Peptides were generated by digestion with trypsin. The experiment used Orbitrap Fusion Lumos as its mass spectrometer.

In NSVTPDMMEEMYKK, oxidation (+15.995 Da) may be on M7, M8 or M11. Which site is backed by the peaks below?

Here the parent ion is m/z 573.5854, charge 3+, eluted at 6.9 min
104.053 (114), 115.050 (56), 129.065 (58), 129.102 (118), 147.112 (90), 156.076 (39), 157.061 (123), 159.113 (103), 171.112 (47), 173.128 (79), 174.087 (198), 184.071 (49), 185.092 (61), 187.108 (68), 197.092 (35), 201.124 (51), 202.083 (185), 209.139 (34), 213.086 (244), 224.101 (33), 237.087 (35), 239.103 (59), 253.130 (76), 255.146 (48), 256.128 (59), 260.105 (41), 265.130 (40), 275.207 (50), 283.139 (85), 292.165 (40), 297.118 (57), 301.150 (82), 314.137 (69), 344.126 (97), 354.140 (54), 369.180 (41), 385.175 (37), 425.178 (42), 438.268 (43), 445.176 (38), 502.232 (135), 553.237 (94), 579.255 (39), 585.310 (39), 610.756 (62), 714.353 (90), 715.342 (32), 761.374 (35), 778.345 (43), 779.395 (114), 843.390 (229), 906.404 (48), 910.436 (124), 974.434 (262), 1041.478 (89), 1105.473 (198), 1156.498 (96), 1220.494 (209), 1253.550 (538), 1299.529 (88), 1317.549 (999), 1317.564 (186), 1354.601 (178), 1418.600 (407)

For y4 at 585.310, y5 at 714.353 and y6 at 843.390, M11 gives a match and placement on M8 gives none. y5 at 714.353, y6 at 843.390 and y7 at 974.434 can be explained by M11 but not by M7. Assigned site M11: NSVTPDMMEEM[+15.9949]YKK.

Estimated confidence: 99%
Labelled peaks: y1 147.112; y2 275.207; y3 438.268; y4 585.310; y5 714.353; y6 843.390; y7 974.434; y8 1105.473; y8++ 553.237; y9 1220.494; y9++ 610.756; y10 1317.549; y11 1418.600; b2 202.083; b3 301.150; y1-H2O 129.102; y6-CH4SO 779.395; y7-CH4SO 910.436; y8-CH4SO 1041.478; y9-CH4SO 1156.498; y10-CH4SO 1253.550; y10-H2O 1299.529; y11-CH4SO 1354.601; b2-H2O 184.071; b3-H2O 283.139; b4-NH3 385.175; a2 174.087; int(SV-CO) 159.113; int(VT-CO) 173.128; int(PD-CO) 185.092; int(SV) 187.108; int(VT) 201.124; int(PD) 213.086; int(YK) 292.165; int(TPD) 314.137; int(PDM) 344.126; int(TPDM) 445.176; immonium M 104.053